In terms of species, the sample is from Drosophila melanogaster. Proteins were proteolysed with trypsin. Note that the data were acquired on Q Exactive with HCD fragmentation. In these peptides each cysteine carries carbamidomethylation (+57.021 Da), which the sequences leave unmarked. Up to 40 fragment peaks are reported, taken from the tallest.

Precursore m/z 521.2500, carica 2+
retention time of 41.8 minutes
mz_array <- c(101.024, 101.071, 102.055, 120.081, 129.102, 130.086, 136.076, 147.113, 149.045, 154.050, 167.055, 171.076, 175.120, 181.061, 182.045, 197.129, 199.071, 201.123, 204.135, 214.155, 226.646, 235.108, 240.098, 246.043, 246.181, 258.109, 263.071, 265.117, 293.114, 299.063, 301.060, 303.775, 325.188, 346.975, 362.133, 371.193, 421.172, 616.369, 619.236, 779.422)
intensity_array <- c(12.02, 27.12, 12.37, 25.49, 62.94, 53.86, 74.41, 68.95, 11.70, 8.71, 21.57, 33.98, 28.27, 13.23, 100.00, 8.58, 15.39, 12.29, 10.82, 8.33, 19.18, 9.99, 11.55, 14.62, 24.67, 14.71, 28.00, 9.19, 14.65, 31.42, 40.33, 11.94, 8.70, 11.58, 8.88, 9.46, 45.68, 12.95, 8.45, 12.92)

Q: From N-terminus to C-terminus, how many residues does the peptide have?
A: It has 8 residues.

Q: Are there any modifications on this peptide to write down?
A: Yes. Modification(s): oxidation on M2.

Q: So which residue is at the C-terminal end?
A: It is lysine (K).

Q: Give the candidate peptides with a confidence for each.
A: DM[+15.9949]YEQIVK
Probability: 98%

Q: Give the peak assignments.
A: 147.113 = y1 +K, 246.181 = y2 +V, 616.369 = y5 +EQI, 779.422 = y6 +Y, 263.071 = b2 +DM[+15.9949], 129.102 = y1-H2O, 130.086 = y1-NH3, 199.071 = b2-CH4SO, 362.133 = b3-CH4SO, 619.236 = b5-CH4SO, 371.193 = internal EQI, 421.172 = internal YEQ, 101.071 = immonium Q, 102.055 = immonium E, 136.076 = immonium Y

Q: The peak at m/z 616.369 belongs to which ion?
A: At m/z 616.369: y5, corresponding to the last 5 residues (EQIVK), charge 1+.